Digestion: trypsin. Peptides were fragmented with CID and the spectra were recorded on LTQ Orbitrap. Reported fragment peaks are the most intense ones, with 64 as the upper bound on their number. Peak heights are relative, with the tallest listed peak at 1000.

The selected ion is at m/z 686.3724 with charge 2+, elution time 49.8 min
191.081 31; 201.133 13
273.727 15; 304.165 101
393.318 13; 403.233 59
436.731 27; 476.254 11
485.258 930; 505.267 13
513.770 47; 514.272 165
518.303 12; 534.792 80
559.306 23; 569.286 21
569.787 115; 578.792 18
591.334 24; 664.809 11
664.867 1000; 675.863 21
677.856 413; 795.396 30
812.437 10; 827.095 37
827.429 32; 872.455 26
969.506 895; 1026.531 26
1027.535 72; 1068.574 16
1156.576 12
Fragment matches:
485.258,y8++
969.506,y8
677.856,precursor-NH3++
304.165,b2
534.792,y9++
403.233,b3
191.081,b1
436.731,y7++
872.455,y7
591.334,y10++
1068.574,y9
518.303,y4
476.254,y8-H2O++
Ranked matches:
1. (carb)-FLVPPQESQKR [very likely, 85%]
Theoretical neutral mass: 1370.7306 Da | Precursor mass error: -0.3 ppm | Matched intensity: 61% | Cleavages seen: 5 of 10 | Measured neutral mass: 1370.730 Da